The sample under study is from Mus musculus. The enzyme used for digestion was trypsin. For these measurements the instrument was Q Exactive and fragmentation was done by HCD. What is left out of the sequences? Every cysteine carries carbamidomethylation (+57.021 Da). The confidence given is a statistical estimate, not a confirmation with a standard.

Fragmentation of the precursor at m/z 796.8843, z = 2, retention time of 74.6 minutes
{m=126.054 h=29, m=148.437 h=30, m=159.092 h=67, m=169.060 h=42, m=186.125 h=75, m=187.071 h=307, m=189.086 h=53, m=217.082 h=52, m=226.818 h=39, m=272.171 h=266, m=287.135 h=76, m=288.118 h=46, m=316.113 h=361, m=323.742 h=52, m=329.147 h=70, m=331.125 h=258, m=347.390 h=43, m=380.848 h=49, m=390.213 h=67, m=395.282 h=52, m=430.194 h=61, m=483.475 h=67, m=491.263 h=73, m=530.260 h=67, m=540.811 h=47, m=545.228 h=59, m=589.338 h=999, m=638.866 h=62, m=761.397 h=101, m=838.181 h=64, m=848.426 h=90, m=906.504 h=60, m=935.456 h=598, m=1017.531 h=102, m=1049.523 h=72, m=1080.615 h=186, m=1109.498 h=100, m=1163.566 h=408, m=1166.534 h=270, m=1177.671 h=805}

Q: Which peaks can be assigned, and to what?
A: 390.213 (y3), 491.263 (y4), 761.397 (y8), 848.426 (y9), 935.456 (y10), 1163.566 (y12), 217.082 (b2), 331.125 (b3), 430.194 (b4), 545.228 (b5), 189.086 (a2), 329.147 (int(NVD)), 159.092 (W immonium)

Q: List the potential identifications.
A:
1. SENVDISSGGGVTGWK | 99%

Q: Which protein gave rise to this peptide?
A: Ras-related protein Rab-10 (Rab10, P61027), residues 181 to 196.

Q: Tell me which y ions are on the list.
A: y3, y4, y8, y9, y10 and y12.

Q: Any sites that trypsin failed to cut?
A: The peptide contains none.

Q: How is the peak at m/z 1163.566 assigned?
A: The peak at m/z 1163.566 is the ion y12, which here means the last 12 residues (DISSGGGVTGWK), charge 1+.